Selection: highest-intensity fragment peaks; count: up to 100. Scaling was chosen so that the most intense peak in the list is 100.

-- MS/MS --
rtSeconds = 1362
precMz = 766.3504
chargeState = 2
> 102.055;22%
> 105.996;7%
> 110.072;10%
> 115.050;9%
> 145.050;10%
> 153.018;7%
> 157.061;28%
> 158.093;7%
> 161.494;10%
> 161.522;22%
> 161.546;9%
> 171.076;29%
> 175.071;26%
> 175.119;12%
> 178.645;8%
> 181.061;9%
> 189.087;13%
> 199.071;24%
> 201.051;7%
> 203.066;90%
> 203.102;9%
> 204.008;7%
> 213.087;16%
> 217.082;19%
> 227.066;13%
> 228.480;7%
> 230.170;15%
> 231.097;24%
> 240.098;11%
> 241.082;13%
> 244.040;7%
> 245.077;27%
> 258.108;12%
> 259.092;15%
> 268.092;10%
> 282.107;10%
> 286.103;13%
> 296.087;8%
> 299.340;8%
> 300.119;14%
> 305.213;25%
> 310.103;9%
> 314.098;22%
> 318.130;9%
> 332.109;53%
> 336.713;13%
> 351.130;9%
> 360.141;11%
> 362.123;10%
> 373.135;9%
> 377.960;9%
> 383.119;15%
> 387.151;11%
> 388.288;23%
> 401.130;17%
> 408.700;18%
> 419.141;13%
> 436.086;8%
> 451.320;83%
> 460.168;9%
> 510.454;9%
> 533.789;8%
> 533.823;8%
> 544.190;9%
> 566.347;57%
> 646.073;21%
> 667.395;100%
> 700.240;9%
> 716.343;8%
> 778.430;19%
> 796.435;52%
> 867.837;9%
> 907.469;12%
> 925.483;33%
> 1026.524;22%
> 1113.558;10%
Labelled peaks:
* 451.320 = y1 +K[TMTpro]
* 566.347 = y2 +D
* 667.395 = y3 +T
* 796.435 = y4 +E
* 925.483 = y5 +E
* 1026.524 = y6 +T
* 1113.558 = y7 +S
* 203.066 = b2 +SD
* 332.109 = b3 +E
* 419.141 = b4 +S
* 778.430 = y4-H2O
* 907.469 = y5-H2O
* 314.098 = b3-H2O
* 401.130 = b4-H2O
* 175.071 = a2
* 171.076 = int ST-H2O
* 189.087 = int ST
* 199.071 = int ES-H2O
* 203.102 = int TE-CO
* 213.087 = int TE-H2O
* 217.082 = int ES
* 227.066 = int DE-H2O
* 231.097 = int TE
* 241.082 = int EE-H2O
* 245.077 = int DE
* 259.092 = int EE
* 300.119 = int STE-H2O
* 318.130 = int STE
* 360.141 = int TEE
* 102.055 = immonium E
* 305.213 = intact tag
Interpretation: SDESSTEETDK[TMTpro]
Certainty: almost certain, 99%
Alternatives: none found
Modified residues: a TMTpro tag on K11
Precursor error: +0.3 ppm
Cleavages seen: 9 of 10
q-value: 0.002
Protein: THO complex subunit 2 (THOC2, Q8NI27)
Protein positions: 1219-1229
Residues the ladder does not order: S1-D2

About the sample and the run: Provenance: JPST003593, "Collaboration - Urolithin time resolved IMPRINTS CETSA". This sample is of Homo sapiens origin. HEK293 cells treated, heat-challenged (IMPRINTS-CETSA), soluble proteins digested, TMT16-labelled, pooled and fractionated offline; fractions analysed by LC-MS/MS on a Q Exactive. Sample details: strain: HEK293; material: cells; fraction: 8. The protein sample was treated with trypsin for digestion. Acquisition: HCD on Q Exactive.